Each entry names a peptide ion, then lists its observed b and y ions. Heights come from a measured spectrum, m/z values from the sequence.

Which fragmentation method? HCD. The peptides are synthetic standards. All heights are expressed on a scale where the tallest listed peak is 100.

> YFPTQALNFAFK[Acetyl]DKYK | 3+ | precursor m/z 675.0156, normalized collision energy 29
147.11 8 = y1, 277.15 2 = y4^2+, 310.18 7 = y2, 311.14 17 = b2
435.74 3 = y6^2+, 438.27 8 = y3, 544.79 2 = y8^2+, 553.30 7 = y4
601.81 3 = y9^2+, 658.36 8 = y10^2+, 693.87 11 = y11^2+, 723.40 9 = y5
757.90 25 = y12^2+, 808.43 23 = y13^2+, 856.95 100 = y14^2+, 870.47 25 = y6
941.51 17 = y7, 1088.58 12 = y8, 1202.62 19 = y9, 1315.70 3 = y10
1386.74 6 = y11

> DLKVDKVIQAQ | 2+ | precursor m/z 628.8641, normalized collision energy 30
147.08 88 = y1, 218.11 91 = y2, 229.12 22 = b2, 346.17 37 = y3
357.21 13 = b3, 456.28 60 = b4, 459.26 13 = y4, 514.81 100 = y9^2+
555.83 22 = b10^2+, 571.35 50 = y10^2+, 699.40 13 = b6, 798.47 25 = b7
801.45 61 = y7, 900.51 90 = y8, 911.56 34 = b8, 1028.61 22 = y9
1039.61 35 = b9, 1110.65 34 = b10

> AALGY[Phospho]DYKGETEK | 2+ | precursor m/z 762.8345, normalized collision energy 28
143.08 11 = b2, 147.11 14 = y1, 256.17 9 = b3, 276.16 4 = y2
377.20 14 = y3, 556.22 3 = b5, 563.27 26 = y5, 606.74 3 = y9^2+
635.26 56 = y10^2+, 671.24 4 = b6, 691.36 4 = y6, 691.80 100 = y11^2+
727.32 21 = y12^2+, 834.31 3 = b7, 854.43 14 = y7, 969.45 13 = y8
1148.47 8 = b10, 1212.48 4 = y9, 1269.50 38 = y10, 1378.56 4 = b12

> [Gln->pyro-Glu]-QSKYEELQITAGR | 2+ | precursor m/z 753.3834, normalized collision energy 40
175.12 53 = y1, 199.07 9 = b2, 232.14 30 = y2, 303.18 43 = y3
327.17 27 = b3, 404.23 100 = y4, 490.23 92 = b4, 517.31 72 = y5
619.27 18 = b5, 645.37 78 = y6, 654.35 1 = y11^2+, 748.31 7 = b6
758.45 92 = y7, 861.40 4 = b7, 887.49 84 = y8, 989.46 2 = b8
1016.54 92 = y9, 1179.60 53 = y10

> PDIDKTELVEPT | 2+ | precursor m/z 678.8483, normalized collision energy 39
120.07 18 = y1, 213.09 31 = b2, 217.12 100 = y2, 326.17 6 = b3
441.20 13 = b4, 569.29 8 = b5, 619.32 3 = b11^2+, 670.34 3 = b6
799.38 6 = b7, 912.47 6 = b8

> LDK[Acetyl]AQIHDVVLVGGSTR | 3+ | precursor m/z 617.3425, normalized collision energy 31
175.12 9 = y1, 229.12 8 = b2, 399.22 16 = b3, 420.22 11 = y4
470.26 3 = b4, 477.24 100 = y5, 482.25 39 = b8^2+, 531.78 22 = b9^2+
570.31 18 = y11^2+, 576.31 60 = y6, 581.32 10 = b10^2+, 598.32 4 = b5
626.85 3 = y12^2+, 689.39 56 = y7, 726.40 25 = y14^2+, 788.46 28 = y8
811.45 33 = y15^2+, 848.46 4 = b7, 868.97 45 = y16^2+, 887.53 14 = y9
963.49 14 = b8, 1002.56 20 = y10, 1062.56 22 = b9, 1139.62 17 = y11
1161.63 26 = b10, 1252.70 3 = y12, 1274.71 10 = b11

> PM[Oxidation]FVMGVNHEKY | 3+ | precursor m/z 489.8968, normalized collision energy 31
182.08 100 = y1, 245.10 76 = b2, 288.64 18 = y4^2+, 310.18 25 = y2
345.66 20 = y5^2+, 392.16 39 = b3, 395.20 16 = y6^2+, 423.71 8 = y7^2+
439.22 16 = y3, 489.23 20 = y8^2+, 491.23 64 = b4, 515.24 7 = b9^2+
538.76 12 = y9^2+, 576.28 27 = y4, 579.76 12 = b10^2+, 612.30 25 = y10^2+
622.27 6 = b5, 643.80 9 = b11^2+, 679.29 26 = b6, 685.82 8 = y11^2+
690.32 33 = y5, 778.36 5 = b7, 789.39 5 = y6, 846.41 35 = y7
892.41 5 = b8, 977.45 32 = y8, 1076.52 9 = y9

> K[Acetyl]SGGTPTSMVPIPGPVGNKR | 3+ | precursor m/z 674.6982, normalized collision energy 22
258.14 20 = b2, 315.17 8 = b3, 335.70 3 = y6^2+, 364.21 2 = y7^2+
372.19 9 = b4, 379.69 3 = b8^2+, 412.74 100 = y8^2+, 445.21 12 = b9^2+
473.24 18 = b5, 494.74 46 = b10^2+, 517.81 74 = y10^2+, 543.27 30 = b11^2+
567.34 11 = y11^2+, 599.81 5 = b12^2+, 670.40 5 = y6, 676.38 2 = y13^2+
727.42 7 = y7, 758.37 12 = b8, 775.43 77 = y15^2+, 824.47 77 = y8
825.95 13 = y16^2+, 854.46 19 = y17^2+, 882.97 81 = y18^2+, 889.41 23 = b9
926.49 31 = y19^2+, 988.48 39 = b10, 1034.61 88 = y10, 1198.61 19 = b12

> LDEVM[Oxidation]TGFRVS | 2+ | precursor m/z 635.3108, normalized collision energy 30
106.05 3 = y1, 205.12 4 = y2, 229.12 92 = b2, 358.16 91 = b3
361.22 18 = y3, 407.20 10 = y7^2+, 456.73 10 = y8^2+, 457.23 19 = b4
508.29 14 = y4, 521.26 3 = y9^2+, 533.26 11 = b9^2+, 565.31 54 = y5
604.26 5 = b5, 666.36 88 = y6, 705.31 2 = b6, 813.39 100 = y7
912.46 31 = y8, 1041.50 19 = y9, 1065.50 3 = b9, 1156.53 20 = y10

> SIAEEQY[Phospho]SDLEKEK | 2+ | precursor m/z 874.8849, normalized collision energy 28
147.11 6 = y1, 201.12 30 = b2, 272.16 23 = b3, 276.16 10 = y2
401.20 13 = b4, 404.25 16 = y3, 530.25 5 = b5, 533.29 13 = y4
610.27 7 = y9^2+, 646.38 18 = y5, 674.79 9 = y10^2+, 739.31 27 = y11^2+
761.40 6 = y6, 774.83 100 = y12^2+, 831.37 3 = y13^2+, 848.44 22 = y7
901.33 6 = b7, 1091.47 35 = y8, 1103.39 3 = b9, 1219.52 19 = y9
1348.57 19 = y10, 1477.61 11 = y11, 1548.65 20 = y12

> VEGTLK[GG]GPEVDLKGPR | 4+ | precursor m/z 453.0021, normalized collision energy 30
175.12 3 = y1, 229.12 20 = b2, 229.15 4 = y4^2+, 272.17 3 = y2
285.69 31 = y5^2+, 286.14 2 = b3, 329.19 33 = y3, 337.53 3 = y9^3+
343.20 5 = y6^2+, 387.19 4 = b4, 392.74 9 = y7^2+, 400.22 1 = b7^2+
437.25 6 = y11^3+, 457.29 18 = y4, 474.94 9 = y12^3+, 500.27 3 = b5
505.79 30 = y9^2+, 508.62 5 = y13^3+, 527.63 4 = y14^3+, 534.30 100 = y10^2+
545.63 5 = b15^3+, 570.37 9 = y5, 570.64 2 = y15^3+, 655.36 26 = y11^2+
685.40 20 = y6, 711.91 5 = y12^2+, 762.43 1 = y13^2+, 784.47 12 = y7
799.43 1 = b7, 913.51 6 = y8, 1010.56 3 = y9, 1067.58 5 = y10

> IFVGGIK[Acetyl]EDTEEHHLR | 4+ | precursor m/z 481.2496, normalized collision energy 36
175.12 62 = y1, 213.13 5 = y3^2+, 261.16 54 = b2, 281.66 29 = y4^2+
288.20 57 = y2, 346.19 12 = y5^2+, 360.23 3 = b3, 410.71 12 = y6^2+
417.25 5 = b4, 425.26 100 = y3, 445.88 9 = y10^3+, 461.23 48 = y7^2+
474.27 29 = b5, 483.58 2 = y11^3+, 518.74 38 = y8^2+, 562.32 86 = y4
583.27 42 = y9^2+, 587.36 10 = b6, 668.32 41 = y10^2+, 691.36 56 = y5
724.86 5 = y11^2+, 753.37 2 = y12^2+, 781.88 13 = y13^2+, 820.41 32 = y6
921.45 30 = y7, 1036.48 42 = y8, 1165.52 32 = y9, 1335.63 9 = y10

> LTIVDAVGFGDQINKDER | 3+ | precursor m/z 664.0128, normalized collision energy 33
175.12 40 = y1, 215.14 73 = b2, 304.16 84 = y2, 328.22 3 = b3
419.19 16 = y3, 451.74 5 = y7^2+, 509.25 4 = y8^2+, 537.76 21 = y9^2+
547.28 13 = y4, 611.30 42 = y10^2+, 639.81 100 = y11^2+, 661.33 38 = y5
689.34 49 = y12^2+, 712.42 9 = b7, 724.86 55 = y13^2+, 774.41 25 = y6
782.37 87 = y14^2+, 831.91 62 = y15^2+, 888.45 34 = y16^2+, 902.47 36 = y7
908.46 10 = b17^2+, 938.97 14 = y17^2+, 1017.50 17 = y8, 1074.52 69 = y9
1221.59 20 = y10, 1278.61 80 = y11, 1377.68 7 = y12, 1448.71 4 = y13
1563.74 7 = y14